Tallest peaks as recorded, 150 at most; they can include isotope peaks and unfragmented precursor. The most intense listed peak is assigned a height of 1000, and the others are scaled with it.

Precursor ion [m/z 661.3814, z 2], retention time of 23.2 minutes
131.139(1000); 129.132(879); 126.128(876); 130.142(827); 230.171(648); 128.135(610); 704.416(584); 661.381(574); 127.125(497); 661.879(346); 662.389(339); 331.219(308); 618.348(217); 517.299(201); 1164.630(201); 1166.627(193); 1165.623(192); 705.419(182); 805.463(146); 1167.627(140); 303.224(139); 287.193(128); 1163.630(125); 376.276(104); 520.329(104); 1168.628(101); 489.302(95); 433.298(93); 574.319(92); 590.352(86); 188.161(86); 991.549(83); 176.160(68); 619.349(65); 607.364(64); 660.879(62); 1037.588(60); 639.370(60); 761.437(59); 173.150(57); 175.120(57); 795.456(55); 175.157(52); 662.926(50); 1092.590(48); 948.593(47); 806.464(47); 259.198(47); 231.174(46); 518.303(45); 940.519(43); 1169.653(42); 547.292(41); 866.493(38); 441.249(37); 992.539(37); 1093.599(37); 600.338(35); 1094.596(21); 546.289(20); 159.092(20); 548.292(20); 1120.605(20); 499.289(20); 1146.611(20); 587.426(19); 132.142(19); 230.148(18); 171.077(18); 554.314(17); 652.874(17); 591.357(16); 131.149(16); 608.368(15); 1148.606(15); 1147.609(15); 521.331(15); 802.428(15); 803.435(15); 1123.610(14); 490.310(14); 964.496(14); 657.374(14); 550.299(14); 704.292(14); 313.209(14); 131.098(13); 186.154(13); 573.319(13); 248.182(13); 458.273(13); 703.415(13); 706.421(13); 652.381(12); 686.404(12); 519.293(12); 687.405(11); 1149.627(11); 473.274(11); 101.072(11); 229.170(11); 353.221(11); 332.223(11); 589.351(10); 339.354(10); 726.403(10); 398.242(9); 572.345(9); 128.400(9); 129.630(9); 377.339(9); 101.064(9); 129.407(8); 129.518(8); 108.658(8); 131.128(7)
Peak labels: 376.276 is y1 +K[TMT6plex]; 433.298 is y2 +G; 520.329 is y3 +S; 607.364 is y4 +S; 704.416 is y5 +P; 805.463 is y6 +T; 991.549 is y7 +W; 331.219 is b1 +[TMT6plex]-T; 517.299 is b2 +W; 618.348 is b3 +T; 802.428 is b5 +PS; 589.351 is y4-H2O; 686.404 is y5-H2O; 499.289 is b2-H2O; 600.338 is b3-H2O; 303.224 is a1; 489.302 is a2; 590.352 is a3; 652.381 is precursor-H2O 2+; 652.874 is precursor-NH3 2+; 661.381 is precursor 2+; 159.092 is immonium W; 230.171 is tag ion; 126.128 is tag reporter; 127.125 is tag reporter; 128.135 is tag reporter; 129.132 is tag reporter; 130.142 is tag reporter; 131.139 is tag reporter; 131.149 is tag reporter; 132.142 is tag reporter M+1; 231.174 is tag ion M+1; 332.223 is b1 M+1; 490.310 is a2 M+1; 518.303 is b2 M+1; 521.331 is y3 M+1; 591.357 is a3 M+1; 608.368 is y4 M+1; 619.349 is b3 M+1; 661.879 is precursor 2+ M+1; 705.419 is y5 M+1; 706.421 is y5 M+2; 803.435 is b5 M+1; 806.464 is y6 M+1
Sequence: [TMT6plex]-TWTPSSGK[TMT6plex] [99%]
Modifications: a TMT 6/10/11-plex tag on the N-terminus and a TMT 6/10/11-plex tag on K8
Chemical formula: C54[13C]8H98N12[15N]2O17
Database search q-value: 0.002
Precursor neutral mass: 1320.748 Da
Residues the ladder does not order: none

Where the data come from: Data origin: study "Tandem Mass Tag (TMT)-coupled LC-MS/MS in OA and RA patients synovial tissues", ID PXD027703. The origin of the sample is Homo sapiens. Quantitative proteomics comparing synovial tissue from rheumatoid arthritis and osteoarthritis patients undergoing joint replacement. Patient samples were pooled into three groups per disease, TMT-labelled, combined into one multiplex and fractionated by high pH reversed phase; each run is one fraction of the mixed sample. Sample conditions: run type: fraction series; material: synovial tissue; mixed groups: rheumatoid arthritis pools and osteoarthritis pools; extract: high pH reversed-phase peptide fraction. For digestion, trypsin was used. Acquired on Q Exactive with HCD.